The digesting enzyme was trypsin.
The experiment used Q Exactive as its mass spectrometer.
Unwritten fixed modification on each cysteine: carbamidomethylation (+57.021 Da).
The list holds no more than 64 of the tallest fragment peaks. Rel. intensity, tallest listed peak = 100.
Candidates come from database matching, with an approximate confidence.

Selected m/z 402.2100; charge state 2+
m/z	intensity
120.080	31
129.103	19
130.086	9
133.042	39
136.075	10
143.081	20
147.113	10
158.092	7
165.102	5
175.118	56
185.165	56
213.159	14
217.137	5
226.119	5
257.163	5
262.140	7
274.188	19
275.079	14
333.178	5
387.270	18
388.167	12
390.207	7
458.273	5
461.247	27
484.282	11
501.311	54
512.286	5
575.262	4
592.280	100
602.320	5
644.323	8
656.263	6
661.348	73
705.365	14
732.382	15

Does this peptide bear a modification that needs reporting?
Modifications to report: none.

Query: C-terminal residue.
Arginine [R].

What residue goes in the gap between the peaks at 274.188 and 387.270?
The gap equals 113.082 and corresponds to leucine or isoleucine (L/I), which has a residue mass of 113.084.

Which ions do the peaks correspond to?
133.042 is imm(C(cam)), 143.081 is b2, 158.092 is y1-NH3, 175.118 is y1, 185.165 is internal-LV-CO, 213.159 is internal-LV, 257.163 is y2-NH3, 274.188 is y2, 275.079 is internal-CN, 387.270 is y3, 484.282 is y4-NH3, 501.311 is y4, 644.323 is y5-NH3, 661.348 is y5, 732.382 is y6

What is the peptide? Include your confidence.
AACNLVR
Est. probability: 0.90
Other contenders: none in contention

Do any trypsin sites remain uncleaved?
No.